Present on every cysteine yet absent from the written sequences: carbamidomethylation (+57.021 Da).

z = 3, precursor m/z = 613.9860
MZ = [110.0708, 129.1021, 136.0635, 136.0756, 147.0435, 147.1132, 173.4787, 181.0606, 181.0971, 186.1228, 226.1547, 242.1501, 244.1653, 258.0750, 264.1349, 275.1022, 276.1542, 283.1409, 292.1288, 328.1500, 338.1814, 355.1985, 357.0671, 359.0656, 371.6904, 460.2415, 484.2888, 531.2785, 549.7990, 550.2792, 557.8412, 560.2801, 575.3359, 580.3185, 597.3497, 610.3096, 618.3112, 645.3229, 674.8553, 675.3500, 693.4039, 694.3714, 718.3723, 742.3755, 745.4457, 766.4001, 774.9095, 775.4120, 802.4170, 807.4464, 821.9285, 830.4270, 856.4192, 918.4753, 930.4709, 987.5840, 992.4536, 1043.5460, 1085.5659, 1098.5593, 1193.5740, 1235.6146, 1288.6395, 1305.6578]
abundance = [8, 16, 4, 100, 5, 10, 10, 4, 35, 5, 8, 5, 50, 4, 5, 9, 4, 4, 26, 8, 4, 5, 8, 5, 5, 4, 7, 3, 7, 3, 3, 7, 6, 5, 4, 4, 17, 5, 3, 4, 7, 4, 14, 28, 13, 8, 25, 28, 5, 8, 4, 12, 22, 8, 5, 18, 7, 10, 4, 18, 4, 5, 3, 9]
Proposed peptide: YQLSIHK[GG]NPNASEPK (0.99)
Modifications: a diglycine remnant of ubiquitin on K7 | Formula: C80H126N24O26 | Calculated mass: 1838.9275 Da | Precursor error: +4.7 ppm | Explained intensity: 61% | Bonds covered: 11 of 14 | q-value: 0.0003 | Protein match: Sodium/potassium-transporting ATPase subunit alpha-1 (Atp1a1, Q8VDN2) | Residues: 488-502 | Organism: Mus musculus | Precursor neutral mass: 1838.936 Da
Peak annotations: 136.08 immonium Y | 244.17 y2 | 775.41 y13++ iso1 | 292.13 b2 | 774.91 y13++ | 856.42 y8 | 1098.56 b8 | 618.31 y10++ | 129.10 y1-H2O | 718.37 y12++ | 830.43 y14-NH3++ | 147.11 y1 | 275.10 b2-NH3 | 226.15 y2-H2O | 110.07 immonium H | 766.40 y13-NH3++ | 549.80 b8++ | 1235.61 y10 | 242.15 internal QL | 355.20 y3-H2O | 645.32 y6 | 580.32 internal SIHK[GG] | 264.13 a2 | 460.24 y4 | 283.14 internal PNA | 338.18 internal SIH | 674.86 y11++ | 531.28 y5

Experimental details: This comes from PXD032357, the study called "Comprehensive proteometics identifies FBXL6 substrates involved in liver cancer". The sample material stems from Mus musculus. Conditions of this sample: material: liver tissue; health: hepatocellular carcinoma. Enzyme used for proteolysis: trypsin. Fragment spectra were generated by HCD and measured on Orbitrap Fusion.